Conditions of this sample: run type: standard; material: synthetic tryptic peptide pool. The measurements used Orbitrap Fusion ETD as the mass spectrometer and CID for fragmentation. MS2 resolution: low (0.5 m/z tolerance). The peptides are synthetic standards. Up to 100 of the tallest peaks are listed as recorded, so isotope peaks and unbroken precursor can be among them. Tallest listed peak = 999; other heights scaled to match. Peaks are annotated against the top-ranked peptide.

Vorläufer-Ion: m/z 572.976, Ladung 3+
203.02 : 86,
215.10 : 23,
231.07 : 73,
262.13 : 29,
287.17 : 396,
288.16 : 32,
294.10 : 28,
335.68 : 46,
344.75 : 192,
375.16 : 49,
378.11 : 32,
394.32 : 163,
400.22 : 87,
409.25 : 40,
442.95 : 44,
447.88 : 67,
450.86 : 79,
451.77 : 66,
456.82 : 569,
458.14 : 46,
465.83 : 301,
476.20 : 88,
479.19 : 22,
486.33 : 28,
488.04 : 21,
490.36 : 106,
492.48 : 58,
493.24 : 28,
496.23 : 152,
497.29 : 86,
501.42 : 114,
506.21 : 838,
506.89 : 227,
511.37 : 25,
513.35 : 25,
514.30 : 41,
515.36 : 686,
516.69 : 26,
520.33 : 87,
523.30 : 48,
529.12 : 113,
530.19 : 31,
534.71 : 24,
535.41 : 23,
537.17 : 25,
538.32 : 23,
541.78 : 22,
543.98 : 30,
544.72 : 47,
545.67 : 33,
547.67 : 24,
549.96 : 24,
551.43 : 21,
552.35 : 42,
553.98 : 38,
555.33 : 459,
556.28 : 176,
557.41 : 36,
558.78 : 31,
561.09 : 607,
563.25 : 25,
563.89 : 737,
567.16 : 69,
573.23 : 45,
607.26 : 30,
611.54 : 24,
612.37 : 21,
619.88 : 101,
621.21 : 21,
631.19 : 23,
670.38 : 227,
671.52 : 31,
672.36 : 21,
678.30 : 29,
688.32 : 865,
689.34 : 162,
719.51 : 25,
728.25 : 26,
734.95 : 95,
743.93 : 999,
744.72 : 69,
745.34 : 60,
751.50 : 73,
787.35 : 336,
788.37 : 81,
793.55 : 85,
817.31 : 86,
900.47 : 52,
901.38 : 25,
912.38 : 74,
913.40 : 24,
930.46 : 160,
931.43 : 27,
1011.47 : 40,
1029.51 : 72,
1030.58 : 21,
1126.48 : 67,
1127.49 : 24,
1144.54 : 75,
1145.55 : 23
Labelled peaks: y2 = 262.13, y5^2+ = 287.17, y6^2+ = 344.75, y3 = 375.16, y7^2+ = 394.32, b8-H2O^2+ = 400.22, y8^2+ = 450.86, b9-H2O^2+ = 456.82, b9^2+ = 465.83, y4 = 476.20, y13^3+ = 501.42, b10-H2O^2+ = 506.21, b10^2+ = 515.36, b11-H2O^2+ = 563.89, b7 = 631.19, y6-H2O = 670.38, y6-H2O isotope = 671.52, y6 = 688.32, y6 isotope = 689.34, y13^2+ = 751.50, y7 = 787.35, y7 isotope = 788.37, b8 = 817.31, y8 = 900.47, y8 isotope = 901.38, b9 = 930.46, b9 isotope = 931.43, b10 = 1029.51, b10 isotope = 1030.58, b11 = 1144.54, b11 isotope = 1145.55
Shortlist:
1) GGTGTRTWLVDPTLSR, 0.99
Chemical formula: C74H121N23O24; Calculated monoisotopic mass: 1715.8955 Da; Cleavages seen: 9 of 15; Measured neutral mass: 1715.906 Da